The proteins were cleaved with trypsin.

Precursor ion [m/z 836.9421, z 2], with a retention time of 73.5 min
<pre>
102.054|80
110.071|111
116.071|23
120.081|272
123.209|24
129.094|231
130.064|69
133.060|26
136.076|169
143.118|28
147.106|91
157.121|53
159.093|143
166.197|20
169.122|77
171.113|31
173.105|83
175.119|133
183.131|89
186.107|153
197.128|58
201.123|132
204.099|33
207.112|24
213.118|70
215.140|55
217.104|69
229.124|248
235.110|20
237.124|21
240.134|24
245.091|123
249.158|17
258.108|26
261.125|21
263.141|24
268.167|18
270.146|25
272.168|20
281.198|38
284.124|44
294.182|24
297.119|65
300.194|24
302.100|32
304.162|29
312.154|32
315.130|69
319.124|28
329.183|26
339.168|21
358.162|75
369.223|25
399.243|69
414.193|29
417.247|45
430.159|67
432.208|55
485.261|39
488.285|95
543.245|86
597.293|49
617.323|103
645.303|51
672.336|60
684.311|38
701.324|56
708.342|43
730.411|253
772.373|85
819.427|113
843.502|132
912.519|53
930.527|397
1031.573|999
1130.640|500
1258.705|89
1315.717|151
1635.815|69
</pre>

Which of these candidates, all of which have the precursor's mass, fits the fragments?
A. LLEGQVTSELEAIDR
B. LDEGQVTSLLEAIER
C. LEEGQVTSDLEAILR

B fits best.

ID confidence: 99%
Fragment annotation: 175.12 y1+ | 201.12 a2+ | 297.12 internal EGQ-H2O | 302.10 internal DEG | 304.16 y2+ | 315.13 internal EGQ | 329.18 internal QVT | 358.16 b3+ | 417.25 y3+ | 430.16 internal DEGQ | 488.29 y4+ | 543.25 b5+ | 617.32 y5+ | 730.41 y6+ | 843.50 y7+ | 912.52 y8-H2O+ | 930.53 y8+ | 1031.57 y9+ | 1130.64 y10+ | 1258.71 y11+ | 1315.72 y12+